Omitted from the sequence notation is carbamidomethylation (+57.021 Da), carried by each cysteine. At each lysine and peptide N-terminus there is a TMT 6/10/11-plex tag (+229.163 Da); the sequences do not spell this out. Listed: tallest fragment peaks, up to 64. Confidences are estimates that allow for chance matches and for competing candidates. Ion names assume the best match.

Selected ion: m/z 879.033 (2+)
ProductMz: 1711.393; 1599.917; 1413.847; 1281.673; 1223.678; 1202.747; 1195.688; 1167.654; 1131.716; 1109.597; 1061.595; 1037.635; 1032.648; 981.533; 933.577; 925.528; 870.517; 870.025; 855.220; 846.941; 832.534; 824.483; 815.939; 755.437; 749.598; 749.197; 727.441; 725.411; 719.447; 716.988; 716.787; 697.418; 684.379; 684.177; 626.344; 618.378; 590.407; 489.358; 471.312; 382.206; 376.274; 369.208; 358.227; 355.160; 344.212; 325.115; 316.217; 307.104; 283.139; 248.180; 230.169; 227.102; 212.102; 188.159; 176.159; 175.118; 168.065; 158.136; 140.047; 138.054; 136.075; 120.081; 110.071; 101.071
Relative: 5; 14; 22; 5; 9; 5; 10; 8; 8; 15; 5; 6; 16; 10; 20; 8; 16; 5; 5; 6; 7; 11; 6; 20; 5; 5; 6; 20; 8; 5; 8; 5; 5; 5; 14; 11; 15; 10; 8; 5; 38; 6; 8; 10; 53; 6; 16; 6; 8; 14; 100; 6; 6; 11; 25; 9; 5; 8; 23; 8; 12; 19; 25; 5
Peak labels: 376.274 (y1), 489.358 (y2), 590.407 (y3), 719.447 (y4), 832.534 (y5), 933.577 (y6), 1032.648 (y7), 1131.716 (y8), 1202.747 (y9), 1413.847 (y11), 344.212 (b1), 626.344 (b4), 725.411 (b5), 824.483 (b6), 925.528 (b7), 1167.654 (b9), 316.217 (a1), 697.418 (a5), 870.025 (precursor-H2O^2+), 870.517 (precursor-NH3^2+), 283.139 (PNA internal), 382.206 (PNAV internal), 230.169 (tag ion)
Ranked matches: {"NPNAVVTLETLK": "confident, 99%"}
Modifications: only the fixed ones; Intensity explained: 52%; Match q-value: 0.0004; Organism: Nematostella vectensis; Neutral mass: 1756.051 Da

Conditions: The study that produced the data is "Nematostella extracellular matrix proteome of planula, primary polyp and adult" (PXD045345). This sample is of Nematostella vectensis origin. The sample: material: decellularized mesoglea (extracellular matrix). The sample was digested using trypsin. Which instrument? Q Exactive.